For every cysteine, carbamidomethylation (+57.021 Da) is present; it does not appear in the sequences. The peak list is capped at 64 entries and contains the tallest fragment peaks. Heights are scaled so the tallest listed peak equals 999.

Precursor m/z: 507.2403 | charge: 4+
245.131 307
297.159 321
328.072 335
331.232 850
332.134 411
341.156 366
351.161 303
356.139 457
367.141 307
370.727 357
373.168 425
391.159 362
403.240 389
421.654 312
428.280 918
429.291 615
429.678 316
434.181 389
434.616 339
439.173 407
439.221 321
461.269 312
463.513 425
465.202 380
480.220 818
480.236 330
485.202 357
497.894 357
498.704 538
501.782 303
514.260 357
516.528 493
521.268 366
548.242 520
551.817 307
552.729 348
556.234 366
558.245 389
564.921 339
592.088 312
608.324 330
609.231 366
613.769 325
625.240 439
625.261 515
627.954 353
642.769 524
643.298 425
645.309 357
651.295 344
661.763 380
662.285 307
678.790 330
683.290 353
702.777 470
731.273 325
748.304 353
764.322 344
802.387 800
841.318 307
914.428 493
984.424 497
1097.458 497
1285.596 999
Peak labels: 331.23 is y3, 428.28 is y4, 373.17 is b2, 625.26 is b4, 613.77 is b9^2, 1285.60 is y11-17, 643.30 is y11-17^2
Suggested sequence: WWHDVQMKDEDQPIAK
Match confidence: 90%
Modified residues: none
Molecular formula: C91H132N24O27S
Calculated mass: 2024.9414 Da
Precursor error: -4.6 ppm
Bond coverage: 5 of 15
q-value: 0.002
Protein match: Alpha2 macroglobulin domain-containing extracellular protein (CCNA_03686, A0A0H3CDR9)
Measured neutral mass: 2024.932 Da

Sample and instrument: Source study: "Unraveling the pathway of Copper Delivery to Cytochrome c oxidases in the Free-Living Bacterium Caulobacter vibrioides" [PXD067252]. Derived from Caulobacter vibrioides NA1000. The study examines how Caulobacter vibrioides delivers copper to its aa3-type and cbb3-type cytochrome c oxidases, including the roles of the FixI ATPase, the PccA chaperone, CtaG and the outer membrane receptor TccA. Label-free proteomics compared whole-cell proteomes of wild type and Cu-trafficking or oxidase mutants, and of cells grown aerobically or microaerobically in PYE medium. The protease here was trypsin. Run on timsTOF Pro.